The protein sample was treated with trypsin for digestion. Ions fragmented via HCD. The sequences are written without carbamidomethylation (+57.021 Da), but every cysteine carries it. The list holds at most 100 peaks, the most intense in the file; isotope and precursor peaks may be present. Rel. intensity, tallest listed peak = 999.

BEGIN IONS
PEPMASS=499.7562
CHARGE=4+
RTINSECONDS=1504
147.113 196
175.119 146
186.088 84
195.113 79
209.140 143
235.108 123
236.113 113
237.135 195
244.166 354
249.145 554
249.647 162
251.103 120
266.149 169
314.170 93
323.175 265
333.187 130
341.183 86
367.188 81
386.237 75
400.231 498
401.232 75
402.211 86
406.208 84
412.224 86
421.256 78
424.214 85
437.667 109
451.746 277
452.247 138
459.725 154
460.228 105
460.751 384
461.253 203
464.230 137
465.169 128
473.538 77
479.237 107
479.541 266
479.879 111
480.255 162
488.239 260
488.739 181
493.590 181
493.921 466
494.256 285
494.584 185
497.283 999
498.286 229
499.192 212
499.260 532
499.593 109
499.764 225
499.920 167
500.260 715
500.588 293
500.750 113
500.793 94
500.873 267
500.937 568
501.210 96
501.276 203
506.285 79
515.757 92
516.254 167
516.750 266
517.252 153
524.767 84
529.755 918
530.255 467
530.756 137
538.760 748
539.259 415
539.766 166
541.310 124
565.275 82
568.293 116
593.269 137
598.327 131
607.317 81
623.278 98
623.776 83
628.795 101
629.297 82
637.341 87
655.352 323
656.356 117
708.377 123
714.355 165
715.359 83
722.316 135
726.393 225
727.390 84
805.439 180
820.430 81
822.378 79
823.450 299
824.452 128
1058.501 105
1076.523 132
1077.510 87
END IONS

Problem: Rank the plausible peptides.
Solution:
1. HVALHSASN(deam)GTPPAGTPPGAR | very strong, 99%

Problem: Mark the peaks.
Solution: [(497.28, "y5"), (529.76, "b11-18^2"), (538.76, "b11^2"), (249.15, "y5^2"), (400.23, "y4"), (530.26, "b11-18^2 isotope"), (539.26, "b11^2 isotope"), (460.75, "y10^2"), (655.35, "y7"), (823.45, "y9"), (451.75, "y10-18^2"), (323.18, "b6^2"), (488.24, "b10^2"), (498.29, "y5 isotope"), (726.39, "y8"), (461.25, "y10^2 isotope"), (237.14, "b2"), (488.74, "b10^2 isotope"), (805.44, "y9-18"), (266.15, "internal PPA"), (480.26, "y5-17"), (249.65, "y5^2 isotope"), (459.73, "b9^2"), (175.12, "y1"), (209.14, "a2"), (452.25, "y10-18^2 isotope"), (530.76, "b11-18^2 2nd isotope"), (1076.52, "b11"), (598.33, "y6"), (824.45, "y9 isotope"), (708.38, "y8-18"), (656.36, "y7 isotope"), (479.24, "b10-18^2"), (460.23, "b9^2 isotope"), (1058.50, "b11-18"), (314.17, "b6-18^2"), (637.34, "y7-18"), (412.22, "y9^2"), (402.21, "b8^2"), (424.21, "b13^3"), (727.39, "y8 isotope"), (565.28, "b18^3"), (195.11, "internal PP"), (421.26, "b4"), (401.23, "y4 isotope")]

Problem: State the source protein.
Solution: Zinc finger and BTB domain-containing protein 20 (ZBTB20, Q9HC78), residues 680 to 700.

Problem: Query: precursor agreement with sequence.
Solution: +1.7 ppm, based on a calculated m/z of 499.7553.

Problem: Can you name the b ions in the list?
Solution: b2, b4, b6, b8, b9, b10, b11, b13 and b18.